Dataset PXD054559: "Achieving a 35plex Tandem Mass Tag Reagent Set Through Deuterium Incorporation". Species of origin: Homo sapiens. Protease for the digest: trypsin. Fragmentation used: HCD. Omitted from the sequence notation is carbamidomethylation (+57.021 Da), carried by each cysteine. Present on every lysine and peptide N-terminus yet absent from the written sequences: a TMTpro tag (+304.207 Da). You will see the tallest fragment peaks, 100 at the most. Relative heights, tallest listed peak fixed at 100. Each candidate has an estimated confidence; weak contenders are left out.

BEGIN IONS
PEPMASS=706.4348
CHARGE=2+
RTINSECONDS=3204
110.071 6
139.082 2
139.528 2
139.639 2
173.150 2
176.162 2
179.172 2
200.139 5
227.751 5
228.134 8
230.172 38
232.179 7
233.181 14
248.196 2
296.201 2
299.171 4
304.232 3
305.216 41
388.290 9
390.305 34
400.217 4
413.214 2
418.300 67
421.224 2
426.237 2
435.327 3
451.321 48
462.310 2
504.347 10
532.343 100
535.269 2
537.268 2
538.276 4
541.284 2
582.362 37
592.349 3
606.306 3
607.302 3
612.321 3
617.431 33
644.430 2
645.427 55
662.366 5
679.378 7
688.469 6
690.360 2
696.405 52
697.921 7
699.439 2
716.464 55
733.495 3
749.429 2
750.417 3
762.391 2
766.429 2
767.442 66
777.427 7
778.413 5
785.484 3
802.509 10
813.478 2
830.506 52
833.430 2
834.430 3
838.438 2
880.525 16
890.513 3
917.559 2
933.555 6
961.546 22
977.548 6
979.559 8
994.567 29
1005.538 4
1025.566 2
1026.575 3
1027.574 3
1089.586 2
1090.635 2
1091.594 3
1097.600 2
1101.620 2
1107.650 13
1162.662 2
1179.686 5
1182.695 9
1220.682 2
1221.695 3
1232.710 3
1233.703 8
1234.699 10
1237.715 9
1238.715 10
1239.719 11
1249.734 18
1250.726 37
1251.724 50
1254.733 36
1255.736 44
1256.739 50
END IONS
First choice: LNIANMK
Confidence in the match: secure
Monoisotopic mass: 1410.8514 Da
Precursor mass error: +2.6 ppm
Matched intensity: 60%
Backbone bonds with an ion: 6 of 6
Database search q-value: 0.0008
Protein: Adaptin ear-binding coat-associated protein 2 (NECAP2, Q9NVZ3)
Position in protein: 160-166
Taxon: Homo sapiens
Neutral mass: 1410.855 Da
Labelled peaks: b2 532.343, b1 418.300, y4 767.442, b3 645.427, b4 716.464, y3 696.405, b5 830.506, y1 451.321, tag ion 305.216, y2 582.362, a1 390.305, a3 617.431, y6 994.567, b6 961.546, y5 880.525, a2 504.347, a5 802.509, int NI 228.134, y3-NH3 679.378, precursor-NH3++ 697.921, a4 688.469, a6 933.555, y6-NH3 977.548, int NI-CO 200.139, int NIA 299.171, y4-NH3 750.417, int NIAN 413.214, b4-NH3 699.439, y4-H2O 749.429, b5-NH3 813.478